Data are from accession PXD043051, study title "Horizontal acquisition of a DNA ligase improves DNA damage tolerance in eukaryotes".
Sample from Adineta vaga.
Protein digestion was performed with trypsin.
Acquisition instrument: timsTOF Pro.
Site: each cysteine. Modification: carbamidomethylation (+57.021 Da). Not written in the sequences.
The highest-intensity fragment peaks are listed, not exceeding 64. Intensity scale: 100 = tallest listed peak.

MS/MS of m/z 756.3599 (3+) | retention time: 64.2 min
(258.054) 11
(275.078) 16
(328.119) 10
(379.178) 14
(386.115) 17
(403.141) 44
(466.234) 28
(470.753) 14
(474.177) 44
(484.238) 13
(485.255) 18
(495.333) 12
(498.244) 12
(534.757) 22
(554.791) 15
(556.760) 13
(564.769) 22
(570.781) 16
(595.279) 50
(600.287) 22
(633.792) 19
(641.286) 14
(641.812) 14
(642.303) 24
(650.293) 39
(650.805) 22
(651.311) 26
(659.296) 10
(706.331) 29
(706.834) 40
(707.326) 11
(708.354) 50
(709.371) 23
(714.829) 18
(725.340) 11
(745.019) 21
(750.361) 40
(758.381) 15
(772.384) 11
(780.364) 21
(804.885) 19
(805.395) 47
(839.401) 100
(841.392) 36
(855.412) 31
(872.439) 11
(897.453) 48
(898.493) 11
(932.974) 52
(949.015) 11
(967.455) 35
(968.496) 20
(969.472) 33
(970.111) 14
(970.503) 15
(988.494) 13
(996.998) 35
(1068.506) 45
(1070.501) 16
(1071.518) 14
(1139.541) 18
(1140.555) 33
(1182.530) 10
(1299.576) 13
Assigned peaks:
- 258.054: b2-NH3
- 275.078: b2
- 386.115: b3-NH3
- 403.141: b3
- 466.234: y4
- 474.177: b4
- 484.238: y8++
- 534.757: y9++
- 564.769: b10++
- 595.279: y5
- 600.287: b11++
- 641.286: b6-H2O
- 641.812: b12-H2O++
- 642.303: b12-NH3++
- 650.293: y11++
- 650.805: b12++
- 651.311: b12++ isotope
- 659.296: b6
- 706.331: b13-NH3++
- 706.834: y12++
- 708.354: y6
- 714.829: b13++
- 750.361: precursor-H2O+++
- 780.364: b14++
- 804.885: y14++
- 839.401: y7
- 855.412: b8
- 897.453: y16++
- 932.974: y17++
- 967.455: y8
- 968.496: b9
- 988.494: y18-NH3++
- 996.998: y18++
- 1068.506: y9
- 1139.541: y10
- 1182.530: b11-NH3
- 1299.576: y11
Top hit: CNQAGKPVICATQMLESMTK
Probability correct: 0.99
PTMs: only the fixed ones; Chemical formula: C92H159N27O31S4; Error: +0.0 ppm; Matched intensity: 69%; Measured neutral mass: 2266.058 Da